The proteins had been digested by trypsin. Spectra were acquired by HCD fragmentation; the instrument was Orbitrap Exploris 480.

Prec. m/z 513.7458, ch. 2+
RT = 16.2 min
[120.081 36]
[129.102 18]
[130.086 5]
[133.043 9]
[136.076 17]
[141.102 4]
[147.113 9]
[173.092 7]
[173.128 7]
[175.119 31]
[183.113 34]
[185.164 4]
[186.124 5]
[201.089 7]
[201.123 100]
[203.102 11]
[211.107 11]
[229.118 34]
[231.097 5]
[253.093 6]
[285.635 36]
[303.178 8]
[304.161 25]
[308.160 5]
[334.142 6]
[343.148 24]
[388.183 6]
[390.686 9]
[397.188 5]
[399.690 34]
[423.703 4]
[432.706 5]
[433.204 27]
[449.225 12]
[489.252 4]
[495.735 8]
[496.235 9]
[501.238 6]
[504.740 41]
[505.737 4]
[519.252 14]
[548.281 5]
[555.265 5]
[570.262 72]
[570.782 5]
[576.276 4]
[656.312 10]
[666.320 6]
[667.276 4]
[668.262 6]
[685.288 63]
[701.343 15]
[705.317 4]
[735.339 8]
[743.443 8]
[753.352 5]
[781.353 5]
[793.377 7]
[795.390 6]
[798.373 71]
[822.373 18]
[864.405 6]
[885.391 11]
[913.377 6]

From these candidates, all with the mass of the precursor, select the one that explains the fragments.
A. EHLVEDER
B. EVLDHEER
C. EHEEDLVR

Answer B: EVLDHEER. Ion matches (b and y): 3 for A, 11 for B and 2 for C.

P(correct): 0.99
Ions assigned:
y1	175.119
a2	201.123
b2-H2O	211.107
b2	229.118
internal DH	253.093
y4++	285.635
y2	304.161
y5-H2O++	334.142
y5++	343.148
y6-H2O++	390.686
y6++	399.690
y3	433.204
y7++	449.225
precursor-H2O++	504.740
y4	570.262
b5-H2O	576.276
y5-H2O	667.276
y5-NH3	668.262
y5	685.288
b6-H2O	705.317
y6-NH3	781.353
y6	798.373